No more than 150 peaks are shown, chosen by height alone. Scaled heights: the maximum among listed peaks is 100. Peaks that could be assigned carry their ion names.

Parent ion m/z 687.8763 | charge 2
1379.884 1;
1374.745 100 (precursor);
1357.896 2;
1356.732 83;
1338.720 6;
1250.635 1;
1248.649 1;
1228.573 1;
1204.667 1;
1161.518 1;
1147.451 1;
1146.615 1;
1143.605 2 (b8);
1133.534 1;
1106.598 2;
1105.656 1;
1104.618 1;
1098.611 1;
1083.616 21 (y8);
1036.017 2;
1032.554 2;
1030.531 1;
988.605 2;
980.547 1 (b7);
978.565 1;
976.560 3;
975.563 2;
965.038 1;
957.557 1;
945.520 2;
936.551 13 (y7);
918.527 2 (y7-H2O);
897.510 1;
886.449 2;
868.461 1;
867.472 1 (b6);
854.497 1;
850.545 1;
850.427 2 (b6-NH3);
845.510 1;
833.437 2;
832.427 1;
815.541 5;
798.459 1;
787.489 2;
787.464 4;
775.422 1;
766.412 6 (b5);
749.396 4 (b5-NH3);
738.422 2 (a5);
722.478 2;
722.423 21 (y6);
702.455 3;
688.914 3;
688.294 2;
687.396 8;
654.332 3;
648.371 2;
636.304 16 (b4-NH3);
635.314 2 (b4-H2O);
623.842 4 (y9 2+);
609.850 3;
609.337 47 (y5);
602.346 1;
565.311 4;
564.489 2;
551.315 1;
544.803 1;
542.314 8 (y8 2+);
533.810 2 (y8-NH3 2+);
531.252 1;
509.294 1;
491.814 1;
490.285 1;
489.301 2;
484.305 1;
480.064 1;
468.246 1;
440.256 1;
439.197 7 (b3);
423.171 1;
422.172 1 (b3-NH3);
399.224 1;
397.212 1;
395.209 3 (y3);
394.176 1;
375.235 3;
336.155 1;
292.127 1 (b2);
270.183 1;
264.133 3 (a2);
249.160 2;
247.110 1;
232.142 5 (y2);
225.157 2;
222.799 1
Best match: QYFK(hib)ITLYGR (prob. 0.90)
PTMs: hydroxyisobutyrylation on K4 | Chemical formula: C66H99N15O17 | Monoisotopic mass: 1373.7343 Da | Mass error: +2.7 ppm | Share of listed intensity explained: 57% | Backbone bonds with an ion: 8 of 9 | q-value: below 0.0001 | Order not fixed by the main ion series: G9-R10

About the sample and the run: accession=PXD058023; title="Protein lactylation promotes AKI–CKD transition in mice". Sample species: Mus musculus. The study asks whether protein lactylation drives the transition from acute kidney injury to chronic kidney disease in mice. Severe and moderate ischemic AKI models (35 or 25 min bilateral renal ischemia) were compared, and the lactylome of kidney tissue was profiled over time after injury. Protein digestion was performed with trypsin. Instrument | timsTOF Pro. These are deconvoluted peaks, so an ion of higher charge, the precursor included, can appear at its 1+ m/z.